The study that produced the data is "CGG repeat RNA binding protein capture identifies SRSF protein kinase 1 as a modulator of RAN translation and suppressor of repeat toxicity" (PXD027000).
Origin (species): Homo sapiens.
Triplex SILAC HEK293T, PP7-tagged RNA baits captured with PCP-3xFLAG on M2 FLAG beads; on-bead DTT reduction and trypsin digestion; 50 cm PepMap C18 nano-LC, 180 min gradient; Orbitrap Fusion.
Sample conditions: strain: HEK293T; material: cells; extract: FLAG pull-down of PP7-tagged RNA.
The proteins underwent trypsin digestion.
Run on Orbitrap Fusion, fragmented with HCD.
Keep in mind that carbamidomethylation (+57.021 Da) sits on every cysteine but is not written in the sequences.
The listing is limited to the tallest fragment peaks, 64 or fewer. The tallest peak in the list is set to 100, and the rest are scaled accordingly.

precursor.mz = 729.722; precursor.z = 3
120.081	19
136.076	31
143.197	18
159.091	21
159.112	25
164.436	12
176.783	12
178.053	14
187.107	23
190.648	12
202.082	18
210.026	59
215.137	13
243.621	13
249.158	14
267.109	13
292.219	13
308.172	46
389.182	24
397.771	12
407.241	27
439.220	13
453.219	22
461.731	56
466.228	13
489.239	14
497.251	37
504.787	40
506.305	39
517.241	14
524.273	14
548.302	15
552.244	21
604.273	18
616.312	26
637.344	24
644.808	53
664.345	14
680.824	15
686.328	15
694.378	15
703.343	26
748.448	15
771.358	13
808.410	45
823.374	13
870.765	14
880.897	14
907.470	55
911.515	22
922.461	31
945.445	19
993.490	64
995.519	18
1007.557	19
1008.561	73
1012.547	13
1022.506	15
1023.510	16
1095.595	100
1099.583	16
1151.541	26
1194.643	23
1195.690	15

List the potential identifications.
LGHVVMGNNAVSPYQQVIEK(+4.03), secure, 99%

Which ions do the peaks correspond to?
y6	748.448
y7 +Y	911.515
y8 +P	1008.561
y8(2+)	504.787
y9 +S	1095.595
y9(2+)	548.302
y10 +V	1194.643
b3 +LGH	308.172
b4 +V	407.241
b5 +V	506.305
b6 +M	637.344
b7 +G	694.378
b8 +N	808.410
b9 +N	922.461
b9(2+)	461.731
b10 +A	993.490
b10(2+)	497.251
b9-NH3(2+)	453.219
int VS-CO	159.112
int VS	187.107
int PYQ	389.182
int PYQQ	517.241
int PYQQV	616.312
imm. Y	136.076

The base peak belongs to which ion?
m/z 1095.595 is labelled y9, which refers to the last 9 residues (SPYQQVIEK), charge 1+.